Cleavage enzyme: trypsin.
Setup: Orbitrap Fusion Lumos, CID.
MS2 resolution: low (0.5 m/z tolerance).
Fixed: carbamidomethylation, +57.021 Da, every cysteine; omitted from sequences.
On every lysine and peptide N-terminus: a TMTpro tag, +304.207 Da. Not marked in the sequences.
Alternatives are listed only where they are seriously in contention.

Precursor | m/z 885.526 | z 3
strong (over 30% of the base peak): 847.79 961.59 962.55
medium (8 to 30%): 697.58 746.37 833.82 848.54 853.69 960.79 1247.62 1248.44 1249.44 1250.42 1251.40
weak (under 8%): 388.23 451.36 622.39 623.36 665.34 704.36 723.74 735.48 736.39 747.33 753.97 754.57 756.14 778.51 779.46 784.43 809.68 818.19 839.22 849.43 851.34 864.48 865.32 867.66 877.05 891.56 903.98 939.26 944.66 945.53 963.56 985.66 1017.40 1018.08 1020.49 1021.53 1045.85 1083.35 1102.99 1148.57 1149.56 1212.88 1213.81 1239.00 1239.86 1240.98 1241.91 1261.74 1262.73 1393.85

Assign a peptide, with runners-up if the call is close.
#1 GESSILEQLKPELGNK, 99%

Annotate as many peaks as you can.
451.36: y1+, 622.39: y3+, 735.48: y4+, 864.48: y5+, 961.59: y6+, 1393.85: y7+, 697.58: y7++, 753.97: y8++, 818.19: y9++, 939.26: y11++, 665.34: b4+, 778.51: b5+, 891.56: b6+, 1020.49: b7+, 1148.57: b8+, 1261.74: b9+, 847.79: b10++, 960.79: b12++, 623.36: y3+ iso1, 736.39: y4+ iso1, 779.46: b5+ iso1, 962.55: y6+ iso1, 1021.53: b7+ iso1, 1149.56: b8+ iso1

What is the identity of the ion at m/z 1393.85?
The ion y7+ gives the peak at m/z 1393.85; it corresponds to the last 7 residues (KPELGNK), charge 1+.

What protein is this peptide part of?
Phospholipase D1 (Pld1, P70496), residues 853 to 868.